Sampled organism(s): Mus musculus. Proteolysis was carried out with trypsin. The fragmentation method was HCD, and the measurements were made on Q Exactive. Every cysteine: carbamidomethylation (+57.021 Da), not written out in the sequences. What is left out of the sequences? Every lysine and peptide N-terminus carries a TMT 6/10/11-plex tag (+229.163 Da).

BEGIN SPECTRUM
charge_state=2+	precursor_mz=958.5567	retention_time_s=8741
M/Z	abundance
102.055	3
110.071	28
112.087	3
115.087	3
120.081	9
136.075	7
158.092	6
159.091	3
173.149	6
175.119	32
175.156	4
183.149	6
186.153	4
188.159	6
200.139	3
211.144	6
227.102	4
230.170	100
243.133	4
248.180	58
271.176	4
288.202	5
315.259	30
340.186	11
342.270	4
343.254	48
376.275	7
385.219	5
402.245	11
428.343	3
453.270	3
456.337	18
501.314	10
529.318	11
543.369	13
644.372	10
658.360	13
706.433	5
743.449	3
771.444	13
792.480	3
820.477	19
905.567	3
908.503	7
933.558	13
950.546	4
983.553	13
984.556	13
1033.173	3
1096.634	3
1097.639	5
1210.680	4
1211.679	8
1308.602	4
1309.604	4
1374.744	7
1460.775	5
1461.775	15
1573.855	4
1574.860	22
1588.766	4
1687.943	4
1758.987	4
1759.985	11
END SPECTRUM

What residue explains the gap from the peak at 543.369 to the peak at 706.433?
The residue matching the gap of 163.064 is tyrosine (Y), residue mass 163.063.

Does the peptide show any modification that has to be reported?
None.

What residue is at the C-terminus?
Arginine, R.

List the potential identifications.
ILSYNLPLELENLR (very high)

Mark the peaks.
E immonium	102.055
R-NH3 immonium	112.087
Y immonium	136.075
y(1)-NH3	158.092
y(1)	175.119
whole tag	230.170
y(2)-NH3	271.176
y(2)	288.202
a(1)	315.259
int(PLE)	340.186
b(1)	343.254
y(3)-NH3	385.219
y(3)	402.245
a(2)	428.343
int(LPLE)	453.270
b(2)	456.337
b(3)	543.369
y(5)	644.372
b(4)	706.433
a(5)	792.480
b(5)	820.477
a(6)	905.567
b(6)	933.558
y(8)	983.553
y(8) M+1	984.556
y(9)	1096.634
y(10)	1210.680
y(12)	1460.775
y(13)	1573.855

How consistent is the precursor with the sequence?
The computed m/z is 958.5564; the error is therefore +0.4 ppm.

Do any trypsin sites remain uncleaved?
None were missed.